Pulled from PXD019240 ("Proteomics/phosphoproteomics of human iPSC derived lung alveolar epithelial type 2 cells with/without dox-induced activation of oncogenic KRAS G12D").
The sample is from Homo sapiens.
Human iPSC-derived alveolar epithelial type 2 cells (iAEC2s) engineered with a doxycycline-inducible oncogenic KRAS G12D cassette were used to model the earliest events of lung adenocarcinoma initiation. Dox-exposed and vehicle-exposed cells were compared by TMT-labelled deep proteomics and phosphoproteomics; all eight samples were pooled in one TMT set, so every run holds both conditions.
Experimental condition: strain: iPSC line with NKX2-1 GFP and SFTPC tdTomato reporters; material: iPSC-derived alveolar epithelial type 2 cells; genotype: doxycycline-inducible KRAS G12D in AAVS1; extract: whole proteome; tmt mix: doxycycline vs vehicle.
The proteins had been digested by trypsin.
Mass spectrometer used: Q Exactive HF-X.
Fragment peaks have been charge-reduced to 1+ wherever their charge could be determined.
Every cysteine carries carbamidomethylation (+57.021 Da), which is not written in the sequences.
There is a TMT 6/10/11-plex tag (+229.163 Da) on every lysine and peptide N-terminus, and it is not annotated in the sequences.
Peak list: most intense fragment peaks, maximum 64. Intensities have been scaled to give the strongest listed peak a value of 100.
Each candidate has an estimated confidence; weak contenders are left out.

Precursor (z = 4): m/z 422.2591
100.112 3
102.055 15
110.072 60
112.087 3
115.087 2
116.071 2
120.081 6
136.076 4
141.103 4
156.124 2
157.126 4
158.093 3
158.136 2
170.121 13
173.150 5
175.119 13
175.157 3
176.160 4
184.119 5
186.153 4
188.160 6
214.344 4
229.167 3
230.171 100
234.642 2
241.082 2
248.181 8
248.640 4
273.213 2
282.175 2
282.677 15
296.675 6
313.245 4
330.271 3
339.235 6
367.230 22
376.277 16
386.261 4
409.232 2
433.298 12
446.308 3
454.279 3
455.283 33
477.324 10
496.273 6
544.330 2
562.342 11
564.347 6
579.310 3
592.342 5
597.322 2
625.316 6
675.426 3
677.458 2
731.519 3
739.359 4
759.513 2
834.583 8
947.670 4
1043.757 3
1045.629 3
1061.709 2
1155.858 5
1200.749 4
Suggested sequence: HEENLKTK (confident, 99%)
PTMs: only the fixed ones
Calculated monoisotopic mass: 1685.0081 Da
Mass error: -0.5 ppm
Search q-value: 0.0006
Protein match: Large ribosomal subunit protein uL29 (RPL35, P42766)
Location: 98-105
Species: Homo sapiens
Order taken from the database: none
Assigned peaks: 376.277 y1; 477.324 y2; 834.583 y3; 947.670 y4; 1061.709 y5; 367.230 b1; 184.119 b1 2+; 496.273 b2; 248.640 b2 2+; 625.316 b3; 739.359 b4; 339.235 a1; 597.322 a3; 102.055 imm E; 110.072 imm H; 230.171 intact tag